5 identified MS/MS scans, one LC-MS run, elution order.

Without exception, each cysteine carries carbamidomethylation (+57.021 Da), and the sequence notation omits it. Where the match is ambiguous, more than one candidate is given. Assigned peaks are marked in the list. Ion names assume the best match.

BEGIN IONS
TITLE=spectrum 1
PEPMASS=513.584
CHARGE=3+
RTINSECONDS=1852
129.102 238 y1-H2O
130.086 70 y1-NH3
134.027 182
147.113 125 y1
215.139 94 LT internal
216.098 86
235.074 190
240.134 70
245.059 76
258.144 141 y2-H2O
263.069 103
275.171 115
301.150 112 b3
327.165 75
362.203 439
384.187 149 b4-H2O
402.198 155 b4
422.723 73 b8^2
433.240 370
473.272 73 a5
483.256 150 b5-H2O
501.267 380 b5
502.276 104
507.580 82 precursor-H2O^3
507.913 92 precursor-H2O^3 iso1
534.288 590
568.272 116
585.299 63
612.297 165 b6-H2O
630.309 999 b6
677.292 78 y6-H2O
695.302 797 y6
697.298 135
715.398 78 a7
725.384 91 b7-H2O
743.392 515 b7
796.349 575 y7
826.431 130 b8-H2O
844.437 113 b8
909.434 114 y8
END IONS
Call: KGDTVELTCTASQ(+0.98)K (0.98)
Monoisotopic mass: 1537.7294 Da
Explained intensity: 67%
Protein match: T-cell surface glycoprotein CD4 (CD4, P01730)
Neutral mass: 1537.730 Da

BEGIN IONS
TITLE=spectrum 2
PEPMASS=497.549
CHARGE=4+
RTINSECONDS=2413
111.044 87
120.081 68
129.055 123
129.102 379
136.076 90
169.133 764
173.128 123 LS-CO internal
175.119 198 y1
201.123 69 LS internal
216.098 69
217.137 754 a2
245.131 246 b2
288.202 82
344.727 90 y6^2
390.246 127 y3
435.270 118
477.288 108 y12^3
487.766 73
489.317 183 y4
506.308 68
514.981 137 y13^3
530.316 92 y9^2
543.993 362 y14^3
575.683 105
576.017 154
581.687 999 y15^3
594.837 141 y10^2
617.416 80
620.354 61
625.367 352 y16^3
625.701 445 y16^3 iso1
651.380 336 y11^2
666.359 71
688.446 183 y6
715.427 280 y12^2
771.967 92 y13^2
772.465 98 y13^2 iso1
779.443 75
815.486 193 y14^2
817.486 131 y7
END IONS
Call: LMLSLKLENKEAKVSKR (0.99)
Monoisotopic mass: 1986.1660 Da
Explained intensity: 70%
Protein match: T-cell surface glycoprotein CD4 (CD4, P01730)
Neutral mass: 1986.167 Da

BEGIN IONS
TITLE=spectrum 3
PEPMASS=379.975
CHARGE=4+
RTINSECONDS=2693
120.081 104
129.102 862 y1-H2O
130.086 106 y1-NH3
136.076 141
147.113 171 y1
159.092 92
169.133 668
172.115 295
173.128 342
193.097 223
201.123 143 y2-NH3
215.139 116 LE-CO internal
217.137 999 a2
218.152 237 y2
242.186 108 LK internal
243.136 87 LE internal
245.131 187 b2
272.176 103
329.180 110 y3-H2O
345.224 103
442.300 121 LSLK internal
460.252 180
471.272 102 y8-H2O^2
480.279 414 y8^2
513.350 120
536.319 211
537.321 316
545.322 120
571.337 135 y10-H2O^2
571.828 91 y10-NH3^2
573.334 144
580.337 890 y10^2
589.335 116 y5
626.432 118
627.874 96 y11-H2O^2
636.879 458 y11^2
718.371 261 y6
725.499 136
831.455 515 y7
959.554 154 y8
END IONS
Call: LMLSLKLENKEAK (0.99)
Monoisotopic mass: 1515.8695 Da
Explained intensity: 65%
Protein match: T-cell surface glycoprotein CD4 (CD4, P01730)
Neutral mass: 1515.871 Da

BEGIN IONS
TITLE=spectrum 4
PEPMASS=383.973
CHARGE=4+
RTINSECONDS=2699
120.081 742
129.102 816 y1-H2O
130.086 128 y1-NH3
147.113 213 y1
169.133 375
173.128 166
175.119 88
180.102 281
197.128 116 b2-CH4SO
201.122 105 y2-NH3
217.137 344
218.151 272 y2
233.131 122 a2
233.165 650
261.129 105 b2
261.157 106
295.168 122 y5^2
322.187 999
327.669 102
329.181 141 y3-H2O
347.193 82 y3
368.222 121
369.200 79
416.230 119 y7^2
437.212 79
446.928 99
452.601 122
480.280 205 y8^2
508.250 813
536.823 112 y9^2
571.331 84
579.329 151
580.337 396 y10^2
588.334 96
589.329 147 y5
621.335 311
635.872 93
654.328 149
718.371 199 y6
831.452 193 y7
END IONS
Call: LM(+15.99)LSLKLENKEAK (0.99)
Monoisotopic mass: 1531.8644 Da
Explained intensity: 37%
Protein match: T-cell surface glycoprotein CD4 (CD4, P01730)
Neutral mass: 1531.863 Da

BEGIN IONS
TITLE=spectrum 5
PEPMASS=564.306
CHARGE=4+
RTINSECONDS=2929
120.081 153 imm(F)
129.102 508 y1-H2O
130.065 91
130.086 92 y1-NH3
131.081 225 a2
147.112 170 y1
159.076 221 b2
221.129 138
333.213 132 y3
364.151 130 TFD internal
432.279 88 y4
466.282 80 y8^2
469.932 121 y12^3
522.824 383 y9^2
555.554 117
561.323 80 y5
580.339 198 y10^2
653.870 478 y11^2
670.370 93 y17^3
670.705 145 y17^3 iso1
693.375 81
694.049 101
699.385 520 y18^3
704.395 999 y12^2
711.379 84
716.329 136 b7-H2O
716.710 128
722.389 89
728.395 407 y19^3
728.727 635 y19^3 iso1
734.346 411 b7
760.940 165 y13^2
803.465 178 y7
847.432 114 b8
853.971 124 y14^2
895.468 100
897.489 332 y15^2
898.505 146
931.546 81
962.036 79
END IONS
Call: ASSSKSWITFDLKNKEVSVK (0.99)
Monoisotopic mass: 2253.2005 Da
Explained intensity: 86%
Protein match: T-cell surface glycoprotein CD4 (CD4, P01730)
Neutral mass: 2253.195 Da

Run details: Sampled organism(s): Homo sapiens. The sample was digested using trypsin. Fragmented by HCD.